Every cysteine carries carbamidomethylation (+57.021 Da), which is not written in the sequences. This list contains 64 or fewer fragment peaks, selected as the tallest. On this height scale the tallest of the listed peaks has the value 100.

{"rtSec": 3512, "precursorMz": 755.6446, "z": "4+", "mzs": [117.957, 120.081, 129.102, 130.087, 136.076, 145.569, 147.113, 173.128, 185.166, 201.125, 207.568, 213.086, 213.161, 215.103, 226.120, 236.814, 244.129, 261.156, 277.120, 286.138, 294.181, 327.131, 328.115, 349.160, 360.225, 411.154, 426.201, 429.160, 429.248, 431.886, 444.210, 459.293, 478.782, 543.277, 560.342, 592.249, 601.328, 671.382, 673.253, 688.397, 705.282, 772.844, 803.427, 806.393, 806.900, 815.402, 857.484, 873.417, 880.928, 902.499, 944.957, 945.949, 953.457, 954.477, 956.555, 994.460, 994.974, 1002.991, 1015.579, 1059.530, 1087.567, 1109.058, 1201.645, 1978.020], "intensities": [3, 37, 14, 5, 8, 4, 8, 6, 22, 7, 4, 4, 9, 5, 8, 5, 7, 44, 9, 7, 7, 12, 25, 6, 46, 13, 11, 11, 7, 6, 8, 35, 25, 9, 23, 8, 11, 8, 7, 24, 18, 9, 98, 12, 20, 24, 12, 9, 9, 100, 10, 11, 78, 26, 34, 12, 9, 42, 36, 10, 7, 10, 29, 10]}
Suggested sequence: KTHLYTLVMNPDDTFEVLVDQTVVNK
ID confidence: high, 99%
Modifications: none
Elemental formula: C135H215N33O43S
Calculated mass: 3018.5372 Da
Explained intensity: 80%
Protein match: Calmegin (CLGN, O14967)
Measured neutral mass: 3018.549 Da
Order taken from the database: K1-L7, M9-N10, P11-T14, F15-E16
Assignments:
* 120.081 = imm. F
* 129.102 = y1-H2O
* 130.087 = y1-NH3
* 136.076 = imm. Y
* 147.113 = y1
* 173.128 = internal-TV-CO
* 185.166 = internal-LV-CO
* 201.125 = internal-TV
* 213.086 = internal-PD
* 213.161 = internal-LV
* 215.103 = internal-VD
* 244.129 = y2-NH3
* 261.156 = y2
* 277.120 = internal-FE
* 327.131 = internal-NPD
* 328.115 = internal-PDD
* 360.225 = y3
* 429.160 = internal-PDDT
* 429.248 = b7++
* 444.210 = internal-VDQT
* 459.293 = y4
* 478.782 = b8++
* 560.342 = y5
* 601.328 = b10++
* 688.397 = y6
* 803.427 = y7
* 806.393 = b14-H2O++
* 806.900 = b14-H2O++ M+1
* 815.402 = b14++
* 857.484 = b7
* 902.499 = y8
* 953.457 = b16++
* 956.555 = b8
* 1002.991 = b17++
* 1015.579 = y9
* 1059.530 = b18++
* 1109.058 = b19++
* 1201.645 = b10

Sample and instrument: The biological source of the sample is Homo sapiens. Proteins were subjected to digestion with trypsin. The fragmentation method was HCD.